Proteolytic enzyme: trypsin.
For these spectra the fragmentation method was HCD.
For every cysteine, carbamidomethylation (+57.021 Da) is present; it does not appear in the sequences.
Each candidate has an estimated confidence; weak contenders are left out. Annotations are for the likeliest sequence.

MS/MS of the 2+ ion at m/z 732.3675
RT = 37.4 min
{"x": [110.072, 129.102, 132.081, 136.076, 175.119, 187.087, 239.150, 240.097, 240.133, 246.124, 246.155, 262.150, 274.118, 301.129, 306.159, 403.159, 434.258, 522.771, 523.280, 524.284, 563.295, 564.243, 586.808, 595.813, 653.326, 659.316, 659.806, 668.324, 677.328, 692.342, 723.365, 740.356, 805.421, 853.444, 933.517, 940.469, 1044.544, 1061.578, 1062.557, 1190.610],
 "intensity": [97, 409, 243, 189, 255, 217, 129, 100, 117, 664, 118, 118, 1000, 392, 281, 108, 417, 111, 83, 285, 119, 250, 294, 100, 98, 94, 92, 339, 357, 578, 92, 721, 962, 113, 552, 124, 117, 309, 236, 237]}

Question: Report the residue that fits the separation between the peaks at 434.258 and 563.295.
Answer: The gap is 129.037, which matches glutamate (E), residue mass 129.043.

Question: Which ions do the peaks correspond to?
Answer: 434.258 = y3 +MRK | 563.295 = y4 +E | 692.342 = y5 +E | 805.421 = y6 +L | 933.517 = y7 +K | 1061.578 = y8 +Q | 1190.610 = y9 +E | 595.813 = y9++ | 274.118 = b2 +SW | 403.159 = b3 +E | 659.316 = b5 +QK | 129.102 = y1-H2O | 1044.544 = y8-NH3 | 522.771 = y8-NH3++ | 586.808 = y9-H2O++ | 246.124 = a2 | 723.365 = parent-H2O++

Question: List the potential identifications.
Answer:
1. SWEQKLEEMRK (prob. 0.99)